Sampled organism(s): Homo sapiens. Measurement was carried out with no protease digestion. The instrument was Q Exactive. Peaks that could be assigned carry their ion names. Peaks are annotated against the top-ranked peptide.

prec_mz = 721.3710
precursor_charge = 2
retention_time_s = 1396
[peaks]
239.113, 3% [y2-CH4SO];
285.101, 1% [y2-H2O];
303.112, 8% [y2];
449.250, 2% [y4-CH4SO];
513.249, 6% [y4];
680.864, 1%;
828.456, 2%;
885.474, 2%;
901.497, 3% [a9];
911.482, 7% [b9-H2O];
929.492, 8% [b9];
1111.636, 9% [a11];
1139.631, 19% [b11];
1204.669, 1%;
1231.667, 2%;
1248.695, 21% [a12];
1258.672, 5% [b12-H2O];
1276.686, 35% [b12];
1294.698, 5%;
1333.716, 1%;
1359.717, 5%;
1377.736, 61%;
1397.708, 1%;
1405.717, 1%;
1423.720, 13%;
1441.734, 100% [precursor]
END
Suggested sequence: APRGKNGFTPLHM[+15.9949] - 0.90
Molecular formula: C63H100N20O17S
Explained intensity: 70%
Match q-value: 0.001
From protein: Protein fem-1 homolog A (FEM1A, Q9BSK4)
Location: 529-541
Species: Homo sapiens
Neutral mass: 1440.727 Da
Residues the ladder does not order: A1-T9, P10-L11